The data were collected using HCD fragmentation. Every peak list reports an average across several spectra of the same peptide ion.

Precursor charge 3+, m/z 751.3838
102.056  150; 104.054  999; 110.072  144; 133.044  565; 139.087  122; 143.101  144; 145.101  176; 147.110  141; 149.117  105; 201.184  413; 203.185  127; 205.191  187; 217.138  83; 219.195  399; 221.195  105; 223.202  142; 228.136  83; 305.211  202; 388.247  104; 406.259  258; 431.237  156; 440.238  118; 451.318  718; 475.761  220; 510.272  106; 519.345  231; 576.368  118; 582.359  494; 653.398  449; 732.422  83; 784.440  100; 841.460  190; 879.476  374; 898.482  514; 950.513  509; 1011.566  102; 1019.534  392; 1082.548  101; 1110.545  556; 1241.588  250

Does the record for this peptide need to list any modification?
Yep: an iTRAQ 8-plex tag on the N-terminus, carbamidomethylation on C8 and an iTRAQ 8-plex tag on K16.

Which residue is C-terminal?
Lysine (K).

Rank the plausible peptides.
1. [iTRAQ8plex]-TIGSSEAC[Carbamidomethyl]MLGGMAMK[iTRAQ8plex] - high, 99%

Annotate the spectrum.
m/z 104.054: imm M
m/z 451.318: y1
m/z 133.044: imm C(cam)
m/z 1110.545: b8
m/z 898.482: y6
m/z 950.513: b7
m/z 582.359: y2
m/z 653.398: y3
m/z 879.476: b6
m/z 406.259: b1
m/z 1241.588: b9
m/z 519.345: b2
m/z 305.211: cleaved tag
m/z 841.460: y5
m/z 102.056: imm E
m/z 576.368: b3
m/z 1011.566: y7
m/z 1082.548: a8
m/z 784.440: y4
m/z 228.136: internal-LGG
m/z 732.422: b5-H2O